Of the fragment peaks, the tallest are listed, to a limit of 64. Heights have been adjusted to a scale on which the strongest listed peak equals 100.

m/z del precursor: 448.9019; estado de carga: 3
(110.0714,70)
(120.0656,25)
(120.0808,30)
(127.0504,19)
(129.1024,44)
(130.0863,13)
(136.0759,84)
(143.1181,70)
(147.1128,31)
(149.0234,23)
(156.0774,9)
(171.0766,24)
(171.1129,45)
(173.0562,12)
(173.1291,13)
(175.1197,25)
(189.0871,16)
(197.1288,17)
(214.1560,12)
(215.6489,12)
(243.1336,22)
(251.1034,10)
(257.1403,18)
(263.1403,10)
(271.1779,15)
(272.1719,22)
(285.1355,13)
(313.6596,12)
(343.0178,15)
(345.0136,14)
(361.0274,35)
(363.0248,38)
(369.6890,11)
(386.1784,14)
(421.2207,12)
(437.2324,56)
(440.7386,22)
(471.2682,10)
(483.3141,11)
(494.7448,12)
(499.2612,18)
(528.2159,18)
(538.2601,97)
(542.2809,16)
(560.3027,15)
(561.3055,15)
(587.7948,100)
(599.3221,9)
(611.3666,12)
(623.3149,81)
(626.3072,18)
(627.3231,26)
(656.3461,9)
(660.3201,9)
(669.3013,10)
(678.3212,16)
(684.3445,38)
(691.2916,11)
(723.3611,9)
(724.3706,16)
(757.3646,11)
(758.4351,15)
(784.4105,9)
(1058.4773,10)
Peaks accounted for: {"y1 +R": 175.1197, "y3 2+ +VR": 215.6489, "y7 2+": 437.2324, "y8 2+ +D": 494.7448, "y9 2+ +S": 538.2601, "y10 2+ +V": 587.7948, "y11 2+ +A": 623.3149, "b2 +VA": 171.1129, "y6-NH3": 757.3646, "y9-NH3": 1058.4773, "a2": 143.1181}
Peptide candidates: {"VAVSDVNDDVRR": 0.99}
Formula: C54H93N19O21
Intensity explained: 33%
Cleavages seen: 7 of 11
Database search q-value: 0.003
Source protein: 26S proteasome non-ATPase regulatory subunit 1 (psmd1, F1QK93)
Location: 606-617
Organism: Danio rerio
Measured neutral mass: 1343.684 Da
Specificity: one end was not made by the enzyme
Order not shown by the fragments: V6-D9, V10-R11

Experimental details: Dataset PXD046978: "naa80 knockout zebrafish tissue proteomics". Organism of origin: Danio rerio. The sample: material: gut; genotype: wild type. Digestion of the proteins employed trypsin. For these measurements the instrument was Orbitrap Exploris 480 and fragmentation was done by HCD.